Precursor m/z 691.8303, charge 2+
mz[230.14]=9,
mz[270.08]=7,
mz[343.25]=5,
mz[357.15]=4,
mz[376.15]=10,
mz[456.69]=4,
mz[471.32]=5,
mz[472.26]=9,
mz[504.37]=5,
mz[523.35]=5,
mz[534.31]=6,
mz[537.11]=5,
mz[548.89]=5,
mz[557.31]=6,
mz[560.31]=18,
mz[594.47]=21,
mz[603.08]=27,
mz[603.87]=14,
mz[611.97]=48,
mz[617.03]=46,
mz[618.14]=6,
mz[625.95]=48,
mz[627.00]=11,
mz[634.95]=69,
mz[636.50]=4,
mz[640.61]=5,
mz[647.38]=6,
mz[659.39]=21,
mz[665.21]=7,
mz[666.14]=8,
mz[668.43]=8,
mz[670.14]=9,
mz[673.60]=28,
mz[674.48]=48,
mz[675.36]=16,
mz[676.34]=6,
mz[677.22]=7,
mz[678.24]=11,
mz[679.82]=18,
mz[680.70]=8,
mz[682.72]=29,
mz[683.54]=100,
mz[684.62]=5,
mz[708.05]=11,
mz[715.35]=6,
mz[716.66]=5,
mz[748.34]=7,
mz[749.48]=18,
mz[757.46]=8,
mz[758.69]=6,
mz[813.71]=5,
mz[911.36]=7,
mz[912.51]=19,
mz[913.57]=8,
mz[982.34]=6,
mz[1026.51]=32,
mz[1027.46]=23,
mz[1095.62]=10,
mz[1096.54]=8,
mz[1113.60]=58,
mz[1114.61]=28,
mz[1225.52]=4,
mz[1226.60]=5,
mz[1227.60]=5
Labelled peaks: 270.08 y2 | 343.25 b1 | 357.15 y3 | 471.32 y4 | 472.26 b2 | 625.95 b8++ | 682.72 precursor-H2O++ | 748.34 y6 | 749.48 b4 | 911.36 y7 | 912.51 b5 | 913.57 b5 isotope | 1026.51 b6 | 1027.46 b6 isotope | 1095.62 b7-H2O | 1113.60 b7 | 1114.61 b7 isotope
Sequence: (+229.16)-LEYNYNSHN - near certain
Chemical formula: C58[13C]4H88N15[15N]O20 | Calculated monoisotopic mass: 1381.6465 Da | Explained intensity: 31% | Bond coverage: 8 of 8 | Organism: Aequorea victoria | Measured neutral mass: 1381.646 Da | Stretches of unproven order: none

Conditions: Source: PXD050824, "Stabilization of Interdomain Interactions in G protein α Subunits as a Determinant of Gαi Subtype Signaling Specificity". The sample comes from Homo sapiens. Digestion was done with trypsin. Fragmentation by CID; spectra measured on Orbitrap Fusion. Fragment tolerance: 0.5 m/z.